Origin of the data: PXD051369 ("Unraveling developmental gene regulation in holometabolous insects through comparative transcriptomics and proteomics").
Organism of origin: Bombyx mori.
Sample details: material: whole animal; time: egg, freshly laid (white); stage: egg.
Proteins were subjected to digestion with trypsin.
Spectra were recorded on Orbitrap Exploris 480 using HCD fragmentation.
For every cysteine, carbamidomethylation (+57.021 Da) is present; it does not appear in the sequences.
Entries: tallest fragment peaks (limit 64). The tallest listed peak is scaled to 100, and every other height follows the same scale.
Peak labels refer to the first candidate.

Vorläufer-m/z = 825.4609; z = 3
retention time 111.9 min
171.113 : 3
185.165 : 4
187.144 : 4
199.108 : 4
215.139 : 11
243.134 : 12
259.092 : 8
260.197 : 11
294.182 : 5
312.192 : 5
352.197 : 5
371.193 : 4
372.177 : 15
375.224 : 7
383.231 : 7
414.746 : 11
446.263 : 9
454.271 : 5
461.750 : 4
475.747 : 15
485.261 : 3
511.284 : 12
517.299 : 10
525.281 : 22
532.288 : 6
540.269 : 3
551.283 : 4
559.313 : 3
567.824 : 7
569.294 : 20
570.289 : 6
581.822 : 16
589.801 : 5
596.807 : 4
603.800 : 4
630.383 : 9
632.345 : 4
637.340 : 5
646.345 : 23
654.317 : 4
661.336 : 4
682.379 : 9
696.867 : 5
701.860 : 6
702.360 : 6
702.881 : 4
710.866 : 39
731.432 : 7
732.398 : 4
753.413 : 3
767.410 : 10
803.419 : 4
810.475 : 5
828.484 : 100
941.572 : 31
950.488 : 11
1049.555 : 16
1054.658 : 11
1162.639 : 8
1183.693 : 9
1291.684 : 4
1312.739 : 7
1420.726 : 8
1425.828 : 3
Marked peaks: 260.197 (y2 +LK), 375.224 (y3 +D), 446.263 (y4 +A), 517.299 (y5 +A), 630.383 (y6 +L), 731.432 (y7 +T), 828.484 (y8 +P), 414.746 (y8++), 941.572 (y9 +L), 1054.658 (y10 +I), 1183.693 (y11 +E), 1312.739 (y12 +E), 1425.828 (y13 +L), 215.139 (b2 +LT), 352.197 (b3 +H), 803.419 (b7), 950.488 (b8 +F), 475.747 (b8++), 1049.555 (b9 +V), 525.281 (b9++), 1162.639 (b10 +L), 581.822 (b10++), 1291.684 (b11 +E), 646.345 (b11++), 1420.726 (b12 +E), 710.866 (b12++), 767.410 (b13++ +I), 810.475 (y8-H2O), 637.340 (b11-H2O++), 701.860 (b12-H2O++), 702.360 (b12-NH3++), 187.144 (a2), 171.113 (PT-CO internal), 199.108 (PT internal), 243.134 (LE internal), 259.092 (EE internal), 294.182 (LPT-H2O internal), 312.192 (LPT internal), 371.193 (LAAD internal), 372.177 (LEE internal), 383.231 (PTLA internal), 485.261 (LEEI internal), 569.294 (PTLAAD internal)
Peptide: LTHKHDAFVLEEILPTLAADLK [0.99]
Elemental formula: C114H184N28O33
Calculated monoisotopic mass: 2473.3581 Da
Precursor mass error: +1.1 ppm
Share of listed intensity explained: 84%
Cleavages seen: 16 of 21
Measured neutral mass: 2473.361 Da